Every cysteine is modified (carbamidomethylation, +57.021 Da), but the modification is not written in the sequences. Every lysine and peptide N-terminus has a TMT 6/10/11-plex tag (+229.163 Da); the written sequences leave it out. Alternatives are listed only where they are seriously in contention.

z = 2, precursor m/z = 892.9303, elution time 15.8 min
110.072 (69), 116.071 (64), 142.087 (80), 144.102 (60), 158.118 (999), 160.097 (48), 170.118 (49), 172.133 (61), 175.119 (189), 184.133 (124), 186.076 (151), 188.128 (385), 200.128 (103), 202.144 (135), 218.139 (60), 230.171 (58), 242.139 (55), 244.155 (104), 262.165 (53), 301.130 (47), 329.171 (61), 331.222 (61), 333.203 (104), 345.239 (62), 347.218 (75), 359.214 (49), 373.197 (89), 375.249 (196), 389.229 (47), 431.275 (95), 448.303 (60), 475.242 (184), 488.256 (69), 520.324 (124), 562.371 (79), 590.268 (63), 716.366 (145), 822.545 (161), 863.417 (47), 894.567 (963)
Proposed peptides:
  EEIDAHRDDYHR (prob. 0.90)
PTMs: only the fixed ones
Formula: C72[13C]4H114N23[15N]O26
Mass error: +1.1 ppm
Explained intensity: 16%
Backbone bonds with an ion: 6 of 11
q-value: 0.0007
Protein match: Spectrin beta chain, erythrocytic (Sptb, P15508)
Location: 1100-1111
Species: Mus musculus
Precursor neutral mass: 1783.846 Da
Stretches of unproven order: I3-D4, A5-D8, Y10-H11
Peak annotations: imm. H = 110.072, y1 = 175.119, whole tag = 230.171, a1 = 331.222, b1 = 359.214, y3 = 475.242, b2 = 488.256, y4 = 590.268, b4 = 716.366

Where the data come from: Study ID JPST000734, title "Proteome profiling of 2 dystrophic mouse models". The sample was obtained from Mus musculus. Conditions of this sample: strain: C57BL/6 background; material: tibialis anterior muscle; health: mixed: healthy and Duchenne muscular dystrophy models; time: 16 weeks of age; multiplexed genotypes: wild type, mdx, mdx52 (3 mice each); fraction: IEF fraction 62. Peptides were produced with trypsin as the protease. Precursors were fragmented using HCD; instrument: Q Exactive.